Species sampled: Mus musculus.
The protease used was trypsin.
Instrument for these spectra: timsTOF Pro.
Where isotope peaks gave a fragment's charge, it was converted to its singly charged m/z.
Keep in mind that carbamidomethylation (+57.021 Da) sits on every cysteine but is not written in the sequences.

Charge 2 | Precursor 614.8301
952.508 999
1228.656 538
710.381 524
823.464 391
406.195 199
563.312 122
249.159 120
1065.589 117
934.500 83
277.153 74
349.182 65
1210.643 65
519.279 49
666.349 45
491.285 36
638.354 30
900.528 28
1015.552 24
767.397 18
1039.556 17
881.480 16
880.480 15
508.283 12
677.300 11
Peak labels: {"a(2)": 249.159, "b(2)": 277.153, "y(3)": 349.182, "b(3)": 406.195, "a(4)": 491.285, "b(4)": 519.279, "y(4)": 563.312, "a(5)": 638.354, "b(5)": 666.349, "y(5)": 710.381, "y(6)": 823.464, "b(6)": 880.480, "b(6) iso1": 881.480, "y(7)-H2O": 934.500, "y(7)": 952.508, "y(8)": 1065.589, "parent": 1228.656}
Peptide: YIEIFK(+86.04)SSR [90%]
Modifications: hydroxyisobutyrylation on K6
Precursor error: -3.5 ppm
Share of listed intensity explained: 95%
Bond coverage: 6 of 8
Measured neutral mass: 1227.646 Da
Order taken from the database: S7-R9